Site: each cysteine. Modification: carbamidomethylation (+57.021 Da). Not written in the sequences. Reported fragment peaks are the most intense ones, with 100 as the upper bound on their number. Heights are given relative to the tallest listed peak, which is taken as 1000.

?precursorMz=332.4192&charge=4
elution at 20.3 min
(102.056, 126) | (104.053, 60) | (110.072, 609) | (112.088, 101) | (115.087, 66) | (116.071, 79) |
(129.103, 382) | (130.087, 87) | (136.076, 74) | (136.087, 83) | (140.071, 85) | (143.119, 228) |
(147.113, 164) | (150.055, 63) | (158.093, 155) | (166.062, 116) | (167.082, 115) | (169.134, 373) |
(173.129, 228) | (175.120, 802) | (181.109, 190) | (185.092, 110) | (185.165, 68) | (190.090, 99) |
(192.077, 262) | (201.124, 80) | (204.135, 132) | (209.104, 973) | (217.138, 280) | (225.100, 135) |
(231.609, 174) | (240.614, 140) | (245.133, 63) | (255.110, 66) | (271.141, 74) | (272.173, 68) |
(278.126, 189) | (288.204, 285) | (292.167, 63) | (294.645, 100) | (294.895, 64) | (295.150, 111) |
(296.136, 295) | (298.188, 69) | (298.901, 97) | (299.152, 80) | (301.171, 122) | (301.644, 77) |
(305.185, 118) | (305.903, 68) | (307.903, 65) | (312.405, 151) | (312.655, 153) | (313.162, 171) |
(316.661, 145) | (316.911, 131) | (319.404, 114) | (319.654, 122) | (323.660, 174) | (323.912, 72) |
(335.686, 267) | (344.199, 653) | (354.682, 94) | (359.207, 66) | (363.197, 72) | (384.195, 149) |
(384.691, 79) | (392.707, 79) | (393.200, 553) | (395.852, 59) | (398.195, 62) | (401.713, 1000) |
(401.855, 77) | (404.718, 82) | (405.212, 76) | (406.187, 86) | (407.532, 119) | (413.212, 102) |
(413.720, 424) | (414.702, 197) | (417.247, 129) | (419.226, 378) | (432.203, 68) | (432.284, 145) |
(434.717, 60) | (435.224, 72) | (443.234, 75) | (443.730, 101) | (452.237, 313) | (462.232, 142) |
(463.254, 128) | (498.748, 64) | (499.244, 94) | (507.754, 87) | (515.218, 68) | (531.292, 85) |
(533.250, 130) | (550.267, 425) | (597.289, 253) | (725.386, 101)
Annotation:
mz,ion
175.12,y1 +R
288.20,y2 +L
531.29,y4 +EN
344.20,y5 2+ +R
401.71,y6 2+ +D
452.24,y7 2+ +T
209.10,b2 +AH
296.14,b3 +S
158.09,y1-NH3
335.69,y5-NH3 2+
392.71,y6-H2O 2+
393.20,y6-NH3 2+
443.23,y7-H2O 2+
507.75,y8-NH3 2+
278.13,b3-H2O
406.19,b4-H2O
181.11,a2
102.06,imm. E
110.07,imm. H
112.09,imm. R-NH3
Possible peptides:
- AHSQTDRENLR (confident)
Theoretical neutral mass: 1325.6436 Da
Precursor error: +3.1 ppm
Measured neutral mass: 1325.648 Da

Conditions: Sampled organism(s): Homo sapiens. Recorded for this sample: material: colorectal tissue, microdissected cells (FFPE); clinical group: adenoma. Fragmentation | HCD.